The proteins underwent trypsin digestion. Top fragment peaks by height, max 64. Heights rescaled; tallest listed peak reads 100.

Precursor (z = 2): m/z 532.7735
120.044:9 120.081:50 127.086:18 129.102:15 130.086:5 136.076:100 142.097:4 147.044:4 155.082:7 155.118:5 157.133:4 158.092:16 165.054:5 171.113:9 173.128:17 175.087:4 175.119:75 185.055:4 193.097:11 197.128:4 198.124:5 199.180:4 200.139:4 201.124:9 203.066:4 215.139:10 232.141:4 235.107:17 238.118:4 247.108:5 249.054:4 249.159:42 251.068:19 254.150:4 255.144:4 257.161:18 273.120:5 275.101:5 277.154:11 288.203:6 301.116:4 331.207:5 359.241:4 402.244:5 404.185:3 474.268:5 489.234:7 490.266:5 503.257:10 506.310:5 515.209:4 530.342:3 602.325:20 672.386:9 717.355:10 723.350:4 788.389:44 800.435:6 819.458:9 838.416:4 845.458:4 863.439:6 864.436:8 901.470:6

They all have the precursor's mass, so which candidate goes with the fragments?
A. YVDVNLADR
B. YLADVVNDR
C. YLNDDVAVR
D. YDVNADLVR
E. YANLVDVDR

Option B. How many b and y ions match? 3 for A, 8 for B, 4 for C, 2 for D and 3 for E.

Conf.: 0.99
Peak identities: 136.076 immonium Y, 175.119 y(1), 788.389 y(7), 249.159 a(2), 602.325 y(5), 158.092 y(1)-NH3, 277.154 b(2), 717.355 y(6), 503.257 y(4), 901.470 y(8), 273.120 y(2)-NH3, 404.185 y(3)